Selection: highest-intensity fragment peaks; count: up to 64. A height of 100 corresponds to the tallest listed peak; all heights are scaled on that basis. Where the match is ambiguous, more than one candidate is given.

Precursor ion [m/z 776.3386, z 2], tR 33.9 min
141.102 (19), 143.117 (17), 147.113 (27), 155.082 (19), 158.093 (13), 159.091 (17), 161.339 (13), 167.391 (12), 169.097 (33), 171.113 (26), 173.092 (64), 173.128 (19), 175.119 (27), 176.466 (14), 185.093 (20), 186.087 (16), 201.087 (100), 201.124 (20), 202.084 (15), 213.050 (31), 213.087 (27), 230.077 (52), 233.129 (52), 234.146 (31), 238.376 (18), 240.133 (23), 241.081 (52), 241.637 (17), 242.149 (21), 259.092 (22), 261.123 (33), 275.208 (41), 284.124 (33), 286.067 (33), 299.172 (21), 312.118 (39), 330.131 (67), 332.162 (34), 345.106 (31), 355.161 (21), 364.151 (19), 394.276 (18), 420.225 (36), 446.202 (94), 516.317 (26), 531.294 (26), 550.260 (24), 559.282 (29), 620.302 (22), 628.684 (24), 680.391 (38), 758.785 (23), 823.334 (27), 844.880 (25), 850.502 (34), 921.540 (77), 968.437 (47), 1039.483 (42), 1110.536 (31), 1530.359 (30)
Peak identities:
| m/z | ion |
|---|---|
| 230.077 | b2 |
| 968.437 | y8 |
| 1039.483 | y9 |
| 420.225 | y3 |
| 284.124 | int(DPA) |
| 345.106 | b3 |
| 1110.536 | y10 |
| 234.146 | y2 |
| 213.050 | b2-NH3 |
| 147.113 | y1 |
| 240.133 | int(PAA) |
| 620.302 | y5 |
| 355.161 | int(DPAA) |
| 364.151 | int(YAE) |
| 159.091 | imm. W |
| 202.084 | a2 |
Potential peptides:
* NDDPAAGQYAEWSK (0.99)
Molecular formula: C67H94N18O25; Share of listed intensity explained: 25%; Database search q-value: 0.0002; Source protein: Methylenetetrahydrofolate dehydrogenase [NAD(+)] (MMYC01_209382, A0A175VQ60); Position in protein: 48-61; Organism: Madurella mycetomatis; Observed mass: 1550.663 Da; Peptide ends: one end was not made by the enzyme; Residues the ladder does not order: N1-D2, G7-Y9, A10-E11

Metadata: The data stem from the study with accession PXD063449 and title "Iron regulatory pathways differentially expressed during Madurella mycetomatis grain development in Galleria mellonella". Sample species: Madurella mycetomatis. Digestion protease: trypsin. The spectra come from Q Exactive, and fragmentation was by HCD.